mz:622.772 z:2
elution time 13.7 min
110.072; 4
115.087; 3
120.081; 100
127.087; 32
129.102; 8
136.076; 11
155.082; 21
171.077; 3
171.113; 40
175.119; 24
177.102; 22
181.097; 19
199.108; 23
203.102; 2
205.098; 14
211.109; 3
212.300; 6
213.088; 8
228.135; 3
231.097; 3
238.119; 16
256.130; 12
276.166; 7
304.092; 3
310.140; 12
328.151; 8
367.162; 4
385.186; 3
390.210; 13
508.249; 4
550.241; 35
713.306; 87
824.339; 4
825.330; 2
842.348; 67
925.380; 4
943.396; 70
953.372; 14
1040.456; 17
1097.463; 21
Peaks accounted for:
175.119 y1
276.166 y2
390.210 y3
550.241 y4
713.306 y5
842.348 y6
943.396 y7
1040.456 y8
1097.463 y9
205.098 b2
824.339 y6-H2O
925.380 y7-H2O
385.186 b4-H2O
177.102 a2
127.087 internal GP-CO
155.082 internal GP
171.113 internal PT-CO
181.097 internal PT-H2O
199.108 internal PT
203.102 internal TE-CO
213.088 internal TE-H2O
231.097 internal TE
238.119 internal GPT-H2O
256.130 internal GPT
310.140 internal PTE-H2O
328.151 internal PTE
120.081 immonium F
136.076 immonium Y
Likeliest peptide: FGPTEYC[+57.0215]NTR
Est. probability: 0.99
Cleavages seen: 9 of 9 | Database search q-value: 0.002 | Protein match: Scleritin (I1VRM5) | Neutral mass: 1243.529 Da | Residues whose order the peaks leave open: none

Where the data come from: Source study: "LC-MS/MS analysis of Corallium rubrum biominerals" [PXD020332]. Sample origin: Corallium rubrum. The study characterises the proteins of the organic matrix of the two calcite biominerals of the Mediterranean red coral, the axial skeleton and the sclerites, to understand octocoral biomineralization and its evolution. Pooled axial skeleton and sclerite material was decalcified and split into acid-soluble and acid-insoluble organic matrix fractions, each analysed once by LC-MS/MS. The sample: material: axial skeleton; extract: insoluble organic matrix (acetic acid insoluble); setting: aquarium-cultured colonies, 18 °C seawater. Protein digestion was performed with trypsin. Acquisition was done on Q Exactive HF.